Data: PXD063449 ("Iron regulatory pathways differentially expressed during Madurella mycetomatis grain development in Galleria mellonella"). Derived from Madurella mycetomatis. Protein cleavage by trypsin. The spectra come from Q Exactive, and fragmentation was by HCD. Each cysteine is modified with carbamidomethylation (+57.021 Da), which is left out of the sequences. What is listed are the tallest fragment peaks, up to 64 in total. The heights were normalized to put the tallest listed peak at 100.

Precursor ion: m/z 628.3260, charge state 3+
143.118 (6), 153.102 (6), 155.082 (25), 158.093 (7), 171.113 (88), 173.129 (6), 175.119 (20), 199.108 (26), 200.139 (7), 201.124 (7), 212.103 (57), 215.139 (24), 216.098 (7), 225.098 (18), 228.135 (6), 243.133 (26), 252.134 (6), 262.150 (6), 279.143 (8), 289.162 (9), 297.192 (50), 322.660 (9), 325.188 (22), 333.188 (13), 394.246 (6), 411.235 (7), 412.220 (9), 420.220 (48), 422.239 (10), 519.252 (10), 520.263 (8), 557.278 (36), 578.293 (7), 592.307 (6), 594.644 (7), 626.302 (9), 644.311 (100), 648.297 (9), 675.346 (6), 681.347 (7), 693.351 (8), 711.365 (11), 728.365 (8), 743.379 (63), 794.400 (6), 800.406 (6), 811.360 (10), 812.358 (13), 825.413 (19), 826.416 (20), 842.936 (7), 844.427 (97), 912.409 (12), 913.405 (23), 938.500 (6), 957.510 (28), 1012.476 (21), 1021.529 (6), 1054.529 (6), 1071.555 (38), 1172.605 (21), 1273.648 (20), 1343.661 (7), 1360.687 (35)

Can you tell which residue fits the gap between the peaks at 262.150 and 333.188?
Difference 71.038, in line with alanine (A) (residue mass 71.037).

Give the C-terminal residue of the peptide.
R = arginine.

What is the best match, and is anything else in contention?
TPPGGISTTNLTVSHSASR - confident

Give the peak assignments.
155.082 int(PG), 158.093 y1-NH3, 171.113 a2, 173.129 int(IS-CO), 175.119 y1, 199.108 b2, 200.139 int(NL-CO), 201.124 int(IS), 212.103 int(PGG), 215.139 int(LT), 216.098 int(TN), 225.098 int(SH), 228.135 int(NL), 252.134 int(PPG), 262.150 y2, 279.143 y5^2+, 322.660 y6^2+, 325.188 int(PGGI), 333.188 y3, 412.220 int(PGGIS), 420.220 y4, 422.239 int(PPGGI), 557.278 y5, 578.293 y11-NH3^2+, 592.307 b7-H2O, 594.644 y18^3+, 626.302 y6-H2O, 644.311 y6, 693.351 b8-H2O, 711.365 b8, 743.379 y7, 826.416 y8-H2O, 842.936 y17^2+, 844.427 y8, 957.510 y9, 1021.529 b11-H2O, 1054.529 y10-NH3, 1071.555 y10, 1172.605 y11, 1273.648 y12, 1343.661 y13-NH3, 1360.687 y13
Probable co-eluting peptide: LEVTYETENR (2+, m/z 627.30): 243.133 b2, 289.162 y2, 519.252 y4, 648.297 y5, 811.360 y6, 912.409 y7